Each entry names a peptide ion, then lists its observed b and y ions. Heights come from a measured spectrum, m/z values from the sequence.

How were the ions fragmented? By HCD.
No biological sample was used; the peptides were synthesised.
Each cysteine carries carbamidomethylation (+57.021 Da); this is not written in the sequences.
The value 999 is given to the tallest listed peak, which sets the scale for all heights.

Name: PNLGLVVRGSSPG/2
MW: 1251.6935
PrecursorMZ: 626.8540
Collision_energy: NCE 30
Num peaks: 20
173.0921 519 y2
212.1030 999 b2
260.1241 90 y3
325.1870 310 b3
382.2085 130 b4
495.2926 100 b5
497.2956 20 b10++
540.8116 50 b11++
560.2787 100 y6
594.3610 50 b6
659.3471 250 y7
693.4294 10 b7
758.4155 400 y8
849.5305 30 b8
871.4996 170 y9
928.5211 649 y10
993.5840 40 b10
1041.6051 360 y11
1080.6160 150 b11
1155.6481 170 y12

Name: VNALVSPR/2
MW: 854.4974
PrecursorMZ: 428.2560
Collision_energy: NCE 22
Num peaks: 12
214.1186 519 b2
272.1717 40 y2
285.1557 440 b3
321.7003 20 y6++
359.2037 420 y3
378.7218 50 y7++
398.2398 160 b4
458.2722 999 y4
497.3082 40 b5
571.3562 519 y5
642.3933 949 y6
756.4363 260 y7

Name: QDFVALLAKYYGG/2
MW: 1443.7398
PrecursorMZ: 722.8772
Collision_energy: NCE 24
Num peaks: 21
133.0608 150 y2
244.0928 450 b2
296.1241 340 y3
391.1612 659 b3
459.1874 100 y4
490.2296 490 b4
561.2667 270 b5
575.3188 180 b10++
587.2824 410 y5
656.8505 170 b11++
658.3195 949 y6
674.3508 200 b6
685.3611 100 b12++
771.4036 839 y7
787.4349 220 b7
858.4720 120 b8
884.4876 709 y8
955.5247 999 y9
1054.5931 270 y10
1149.6302 310 b10
1201.6616 180 y11

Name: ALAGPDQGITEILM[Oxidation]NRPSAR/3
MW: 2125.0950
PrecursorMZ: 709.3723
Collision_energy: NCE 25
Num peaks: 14
185.1284 200 b2
256.1656 61 b3
313.1870 61 b4
537.2979 15 y9++
601.8192 31 y10++
652.3430 123 y11++
653.3253 15 b7
708.8850 999 y12++
737.3958 277 y13++
801.4250 108 y14++
858.9385 61 y15++
907.4649 446 y16++
935.9756 492 y17++
971.4942 661 y18++

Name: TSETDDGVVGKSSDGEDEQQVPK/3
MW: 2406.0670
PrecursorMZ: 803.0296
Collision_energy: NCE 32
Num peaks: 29
147.1128 90 y1
189.0870 350 b2
244.1656 999 y2
318.1296 100 b3
343.2340 100 y3
419.1772 50 b4
471.2926 40 y4
534.2042 30 b5
599.3511 60 y5
723.8390 80 y13++
728.3937 110 y6
752.3497 280 y14++
801.8839 300 y15++
805.3210 40 b8
843.4207 90 y7
851.4182 40 y16++
879.9288 210 y17++
937.4423 180 y18++
972.4633 30 y8
994.9558 190 y19++
1029.4847 200 y9
1045.4796 290 y20++
1110.0010 140 y21++
1144.5117 100 y10
1153.5170 30 y22++
1231.5437 110 y11
1318.5757 220 y12
1446.6707 20 y13
1503.6921 110 y14

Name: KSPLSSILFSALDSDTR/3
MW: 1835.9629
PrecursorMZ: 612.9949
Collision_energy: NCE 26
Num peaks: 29
175.1190 10 y1
216.1343 30 b2
276.1666 270 y2
353.6719 80 y6++
357.2133 30 b7++
389.1905 40 y7++
391.1936 60 y3
413.7553 100 b8++
426.2711 20 b4
432.7065 60 y8++
478.2256 270 y4
487.2895 70 b9++
506.2407 80 y9++
513.3031 30 b5
530.8055 110 b10++
566.3240 40 b11++
593.2526 999 y5
600.3351 80 b6
622.8661 20 b12++
706.3366 779 y6
713.4192 400 b7
777.3737 330 y7
826.5033 549 b8
864.4058 509 y8
973.5717 150 b9
1011.4742 260 y9
1060.6038 80 b10
1124.5582 40 y10
1131.6409 160 b11

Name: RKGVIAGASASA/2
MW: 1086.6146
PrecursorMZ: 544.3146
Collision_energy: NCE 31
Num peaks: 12
177.0870 999 y2
248.1241 210 y3
377.2401 180 b8++
420.7561 669 b9++
441.2932 110 b4
456.2747 549 b10++
499.7907 539 b11++
554.3773 240 b5
625.4144 260 b6
753.4730 490 b8
840.5050 410 b9
911.5421 739 b10

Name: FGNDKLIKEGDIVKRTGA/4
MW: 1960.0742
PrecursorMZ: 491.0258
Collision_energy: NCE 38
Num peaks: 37
147.0764 20 y2
205.0972 140 b2
248.1241 20 y3
266.6637 50 y5++
316.1979 160 y6++
319.1401 50 b3
372.7400 230 y7++
391.8911 10 y11+++
404.2252 270 y4
430.2534 40 y8++
434.1670 90 b4
458.7662 220 b8++
467.2804 20 y13+++
509.9788 100 y14+++
523.2875 250 b9++
532.3202 999 y5
548.3210 90 y15+++
562.2620 50 b5
586.3354 60 y16+++
587.3329 659 y11++
605.3425 360 y17+++
605.6756 340 b16+++
609.3117 80 b11++
631.3886 759 y6
643.8750 380 y12++
675.3461 120 b6
700.4170 260 y13++
744.4727 270 y7
764.4645 100 y14++
788.4301 50 b7
821.9780 50 y15++
859.4996 80 y8
916.5211 350 y9
1045.5636 300 y10
1102.5891 10 b10
1173.6586 90 y11
1286.7427 20 y12

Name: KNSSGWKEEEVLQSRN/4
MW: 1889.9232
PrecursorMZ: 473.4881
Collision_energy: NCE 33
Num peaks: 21
133.0608 150 y1
243.1452 40 b2
252.6299 30 y4++
289.1619 30 y2
309.1719 60 y5++
330.1772 40 b3
376.1939 460 y3
417.2092 30 b4
459.2274 50 b8++
474.2307 50 b5
504.2525 999 y4
523.7487 130 b9++
588.2700 310 b10++
617.3365 250 y5
637.8042 190 b11++
660.3100 170 b6
694.3463 20 b12++
716.4050 10 y6
788.4050 40 b7
917.4476 20 b8
1175.5327 10 b10

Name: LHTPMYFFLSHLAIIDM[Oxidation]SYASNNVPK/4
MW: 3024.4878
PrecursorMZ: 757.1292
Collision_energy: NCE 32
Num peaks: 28
147.1128 180 y1
244.1656 999 y2
251.1503 919 b2
343.2340 70 y3
352.1979 669 b3
457.2769 20 y4
571.3198 70 y5
658.3519 410 y6
687.8368 50 b11++
729.3890 669 y7
743.3545 50 b6
744.3788 90 b12++
766.3760 50 b19+++
779.8974 380 b13++
836.4395 300 b14++
890.4229 40 b7
892.4523 230 y8
892.9814 100 b15++
950.4949 160 b16++
979.4843 200 y9
1024.0126 30 b17++
1037.4913 40 b8
1067.5287 50 b18++
1068.5433 50 y19++
1126.5198 30 y10
1237.6074 30 b10
1241.5466 30 y11
1651.8359 30 y15

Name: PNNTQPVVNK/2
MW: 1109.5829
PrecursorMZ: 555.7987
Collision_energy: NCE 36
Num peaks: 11
147.1128 480 y1
212.1030 599 b2
261.1557 699 y2
326.1459 260 b3
360.2242 619 y3
459.2926 110 y4
555.2521 599 b5
556.3453 999 y5
751.3734 100 b7
785.4516 110 y7
1013.5374 150 y9

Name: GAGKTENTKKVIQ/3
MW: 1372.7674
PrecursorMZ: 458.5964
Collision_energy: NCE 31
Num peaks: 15
129.0659 240 b2
147.0764 779 y1
260.1605 140 y2
358.7369 80 y6++
415.7584 110 y7++
487.3239 120 y4
508.2802 190 b10++
530.8035 360 y9++
544.2725 70 b6
557.8144 340 b11++
594.8510 90 y10++
614.3564 390 b12++
623.3617 999 y11++
658.8802 80 y12++
887.4581 90 b9

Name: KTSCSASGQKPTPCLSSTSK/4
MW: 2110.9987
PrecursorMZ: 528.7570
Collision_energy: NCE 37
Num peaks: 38
147.1128 226 y1
230.1499 71 b2
234.1448 369 y2
239.1099 24 b4++
282.6259 36 b5++
317.1819 119 b3
335.1925 262 y3
361.6605 24 b7++
422.2245 333 y4
440.2157 214 y8++
444.2188 24 b13+++
477.2126 190 b4
509.2566 999 y5
518.2480 36 b10++
539.2659 48 y10++
564.2446 393 b5
566.7744 48 b11++
603.3134 155 y11++
617.2982 357 b12++
622.3406 583 y6
628.2926 36 y18+++
635.2817 285 b6
665.8246 36 b13++
667.3427 24 y12++
695.8534 71 y13++
722.3138 107 b7
739.3694 155 y14++
745.8400 48 b14++
774.8879 24 y15++
779.3352 24 b8
782.3713 238 y7
818.4040 24 y16++
879.4241 369 y8
907.3938 190 b9
980.4717 71 y9
1035.4888 95 b10
1077.5245 535 y10
1205.6195 24 y11